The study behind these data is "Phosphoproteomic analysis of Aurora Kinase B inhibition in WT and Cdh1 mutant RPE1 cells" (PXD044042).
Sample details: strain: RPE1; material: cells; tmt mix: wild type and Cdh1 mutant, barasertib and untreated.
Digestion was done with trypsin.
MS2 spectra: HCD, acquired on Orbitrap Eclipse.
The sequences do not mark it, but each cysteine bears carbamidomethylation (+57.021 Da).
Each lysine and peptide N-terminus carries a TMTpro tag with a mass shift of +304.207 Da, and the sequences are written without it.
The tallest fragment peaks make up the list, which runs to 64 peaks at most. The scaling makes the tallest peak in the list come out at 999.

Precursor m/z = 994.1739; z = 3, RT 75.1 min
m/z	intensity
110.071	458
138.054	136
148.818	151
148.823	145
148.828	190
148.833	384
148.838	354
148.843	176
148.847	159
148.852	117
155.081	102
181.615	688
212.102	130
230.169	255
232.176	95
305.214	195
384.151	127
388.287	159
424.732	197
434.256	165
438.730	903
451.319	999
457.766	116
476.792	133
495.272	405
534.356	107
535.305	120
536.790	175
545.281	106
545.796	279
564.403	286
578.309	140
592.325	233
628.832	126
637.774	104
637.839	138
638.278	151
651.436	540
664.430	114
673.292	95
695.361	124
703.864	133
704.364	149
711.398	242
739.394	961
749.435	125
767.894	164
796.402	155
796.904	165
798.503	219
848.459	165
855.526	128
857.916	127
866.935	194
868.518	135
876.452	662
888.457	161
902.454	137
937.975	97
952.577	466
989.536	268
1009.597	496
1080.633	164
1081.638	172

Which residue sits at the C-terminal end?
K (lysine).

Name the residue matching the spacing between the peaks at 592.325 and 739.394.
Peak-to-peak difference 147.069; matches phenylalanine (F), residue mass 147.068.

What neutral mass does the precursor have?
A neutral mass of 2979.500 Da follows from (m/z − 1.00728) × 3.

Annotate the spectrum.
- 451.319: y1+ +K
- 564.403: y2+ +L
- 651.436: y3+ +S
- 798.503: y4+ +F
- 855.526: y5+ +G
- 952.577: y6+ +P
- 476.792: y6++
- 1009.597: y7+ +G
- 1080.633: y8+ +A
- 695.361: y11++ +AS(ph)A
- 434.256: b1+ +E
- 535.305: b2+ +T
- 592.325: b3+ +G
- 739.394: b4+ +F
- 876.452: b5+ +H
- 438.730: b5++
- 989.536: b6+ +L
- 495.272: b6++
- 545.796: b7++ +T
- 703.864: b10++ +TTN
- 767.894: b11++ +Q
- 796.402: b12++ +G
- 536.790: b7-H2O++
- 637.839: b9-H2O++
- 711.398: a4+
- 848.459: a5+
- 155.081: GP internal
- 212.102: GPG internal
- 110.071: imm. H
- 305.214: cleaved tag
- 704.364: b10++ iso1
- 796.904: b12++ iso1
- 1081.638: y8+ iso1

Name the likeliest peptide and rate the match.
ETGFHLTTTNQGAS(ph)AAGPGFSLK (prob. 0.98)

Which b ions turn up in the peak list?
b1, b2, b3, b4, b5, b6, b7, b10, b11 and b12.

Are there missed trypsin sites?
No missed cleavages.

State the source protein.
Cyclin-dependent kinase 11A (CDK11A, Q9UQ88), residues 760 to 782 (not unique: other genes encoding it, 1).

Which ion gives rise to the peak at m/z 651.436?
m/z: 651.436 | Ion: y3+ | Description: the last 3 residues (SLK), charge 1+